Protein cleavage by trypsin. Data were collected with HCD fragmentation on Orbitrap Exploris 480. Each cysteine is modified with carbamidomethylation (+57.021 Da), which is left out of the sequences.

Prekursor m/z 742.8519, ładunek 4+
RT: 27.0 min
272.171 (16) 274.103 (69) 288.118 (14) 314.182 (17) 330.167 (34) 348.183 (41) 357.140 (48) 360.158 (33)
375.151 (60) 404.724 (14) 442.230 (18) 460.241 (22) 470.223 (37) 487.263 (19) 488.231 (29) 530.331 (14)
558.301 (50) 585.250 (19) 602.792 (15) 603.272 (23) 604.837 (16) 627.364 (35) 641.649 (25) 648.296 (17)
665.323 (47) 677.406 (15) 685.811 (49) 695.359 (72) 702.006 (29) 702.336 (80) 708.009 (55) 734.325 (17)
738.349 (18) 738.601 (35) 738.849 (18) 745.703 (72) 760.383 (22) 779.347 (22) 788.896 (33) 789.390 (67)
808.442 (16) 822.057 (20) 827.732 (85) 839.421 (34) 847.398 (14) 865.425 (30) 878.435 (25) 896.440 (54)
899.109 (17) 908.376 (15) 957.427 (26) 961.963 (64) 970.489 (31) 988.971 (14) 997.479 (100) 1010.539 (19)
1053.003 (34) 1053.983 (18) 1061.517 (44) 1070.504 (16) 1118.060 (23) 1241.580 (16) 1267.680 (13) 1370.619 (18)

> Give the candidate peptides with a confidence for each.
1) SGETLDMLQAMNTGHDGSLTTLHANTPR (near certain)

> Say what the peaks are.
272.171 y2, 274.103 b3, 288.118 internal GET, 330.167 internal TLD, 348.183 y6^2, 357.140 b4-H2O, 360.158 internal LDM, 375.151 b4, 404.724 y7^2, 460.241 a5, 470.223 b5-H2O, 487.263 y4, 488.231 b5, 558.301 y5, 585.250 b6-H2O, 641.649 y18^3, 665.323 y19^3, 695.359 y6, 708.009 y20^3, 738.349 p-H2O^4, 738.601 p-NH3^4, 738.849 p-NH3^4 M+1, 745.703 y21^3, 760.383 y14^2, 788.896 y15^2, 789.390 y22^3, 808.442 y7, 827.732 y23^3, 839.421 y16^2, 847.398 b8, 865.425 y24^3, 896.440 y17^2, 899.109 y25^3, 957.427 b9-H2O, 961.963 y18^2, 988.971 y19-NH3^2, 997.479 y19^2, 1010.539 y9, 1053.003 y20-NH3^2, 1061.517 y20^2, 1118.060 y21^2, 1241.580 b24^2, 1267.680 y12

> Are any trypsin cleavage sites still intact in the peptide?
None present.

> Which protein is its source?
Type II/IV secretion system protein (MXAN_3107, Q1D7R3), residues 457 to 484.

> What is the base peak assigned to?
The ion y19^2 gives the peak at m/z 997.479; it corresponds to the last 19 residues (AMNTGHDGSLTTLHANTPR), charge 2+.

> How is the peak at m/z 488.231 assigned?
mz=488.231; ion=b5; description=the first 5 residues (SGETL), charge 1+